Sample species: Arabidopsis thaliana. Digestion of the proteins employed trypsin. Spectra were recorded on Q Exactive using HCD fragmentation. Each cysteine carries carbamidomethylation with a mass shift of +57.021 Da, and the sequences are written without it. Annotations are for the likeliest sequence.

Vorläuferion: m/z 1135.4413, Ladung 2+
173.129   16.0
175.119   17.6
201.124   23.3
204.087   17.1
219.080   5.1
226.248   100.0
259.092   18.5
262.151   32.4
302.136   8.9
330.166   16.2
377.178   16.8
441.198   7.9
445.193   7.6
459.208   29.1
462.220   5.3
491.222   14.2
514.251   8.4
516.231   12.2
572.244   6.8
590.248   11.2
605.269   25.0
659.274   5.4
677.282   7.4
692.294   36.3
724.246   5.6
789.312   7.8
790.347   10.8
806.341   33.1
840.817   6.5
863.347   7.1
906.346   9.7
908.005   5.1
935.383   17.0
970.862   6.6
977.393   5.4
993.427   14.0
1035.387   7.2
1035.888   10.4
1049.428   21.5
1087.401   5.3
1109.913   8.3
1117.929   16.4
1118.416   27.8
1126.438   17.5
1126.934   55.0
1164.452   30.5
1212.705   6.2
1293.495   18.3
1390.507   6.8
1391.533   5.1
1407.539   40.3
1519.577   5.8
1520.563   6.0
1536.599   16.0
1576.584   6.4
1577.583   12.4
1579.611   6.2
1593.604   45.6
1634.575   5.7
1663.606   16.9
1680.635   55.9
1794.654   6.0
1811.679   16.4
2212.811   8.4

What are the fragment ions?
{"175.119": "y1", "262.151": "y2", "377.178": "y3", "491.222": "y4", "605.269": "y5", "692.294": "y6", "806.341": "y7", "935.383": "y8", "1049.428": "y9", "1164.452": "y10", "1293.495": "y11", "1407.539": "y12", "1593.604": "y14", "1680.635": "y15", "840.817": "y15(2+)", "1811.679": "y16", "906.346": "y16(2+)", "970.862": "y17(2+)", "1035.387": "y18(2+)", "201.124": "b2", "330.166": "b3", "459.208": "b4", "590.248": "b5", "677.282": "b6", "863.347": "b8", "977.393": "b9", "789.312": "y7-NH3", "1390.507": "y12-NH3", "1576.584": "y14-NH3", "1663.606": "y15-NH3", "1794.654": "y16-NH3", "441.198": "b4-H2O", "572.244": "b5-H2O", "659.274": "b6-H2O", "173.129": "a2", "1126.438": "prec-H2O(2+)", "1126.934": "prec-NH3(2+)", "219.080": "int MS", "259.092": "int EE", "1035.888": "y18(2+) isotope"}

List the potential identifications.
SLEEMSGENEDNENSNNDSR (confidence 0.99)